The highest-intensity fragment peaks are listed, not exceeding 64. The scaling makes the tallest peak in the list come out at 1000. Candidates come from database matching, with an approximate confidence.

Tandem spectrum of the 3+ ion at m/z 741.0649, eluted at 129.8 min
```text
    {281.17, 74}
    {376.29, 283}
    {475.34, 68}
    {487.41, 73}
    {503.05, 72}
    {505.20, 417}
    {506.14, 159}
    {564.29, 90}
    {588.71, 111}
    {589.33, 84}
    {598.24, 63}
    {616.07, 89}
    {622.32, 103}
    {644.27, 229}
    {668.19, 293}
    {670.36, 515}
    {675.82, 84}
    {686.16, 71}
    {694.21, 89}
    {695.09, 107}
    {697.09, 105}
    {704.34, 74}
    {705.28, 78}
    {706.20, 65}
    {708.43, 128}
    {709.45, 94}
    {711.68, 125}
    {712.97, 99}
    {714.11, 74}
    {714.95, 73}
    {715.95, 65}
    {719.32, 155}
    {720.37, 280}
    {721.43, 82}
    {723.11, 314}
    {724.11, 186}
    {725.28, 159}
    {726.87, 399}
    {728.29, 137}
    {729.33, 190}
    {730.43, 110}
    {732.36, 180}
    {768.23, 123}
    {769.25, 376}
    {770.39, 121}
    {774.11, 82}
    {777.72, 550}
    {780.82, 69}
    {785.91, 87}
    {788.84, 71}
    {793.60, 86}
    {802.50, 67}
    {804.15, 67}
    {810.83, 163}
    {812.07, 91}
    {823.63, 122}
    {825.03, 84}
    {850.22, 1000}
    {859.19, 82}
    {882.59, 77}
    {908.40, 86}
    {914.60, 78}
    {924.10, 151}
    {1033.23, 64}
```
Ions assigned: b11^2 777.72; b9^2 670.36; y2 505.20; b10^2 726.87; y4 769.25; y3 668.19; y1 376.29; y2 13C 506.14; y4 13C 770.39; b8^2 588.71; b12^2 859.19; y5 882.59
Putative IDs:
- [+229.1629]-APVMNTWFYITYEK[+229.1629] 0.90
Precursor mass error: +1.5 ppm | Share of listed intensity explained: 34% | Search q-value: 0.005 | Precursor neutral mass: 2220.173 Da | Residues the ladder does not order: A1-F8

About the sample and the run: Material from Homo sapiens was analysed. Cell lysates digested, acetyl-lysine peptides enriched with an antibody, TMT-10plex labelled with a pooled bridge channel, analysed by LC-MS/MS on an Orbitrap Fusion. Proteins were digested with trypsin. How were the spectra acquired? On Orbitrap Fusion, using CID. MS2 resolution: low (0.5 m/z tolerance).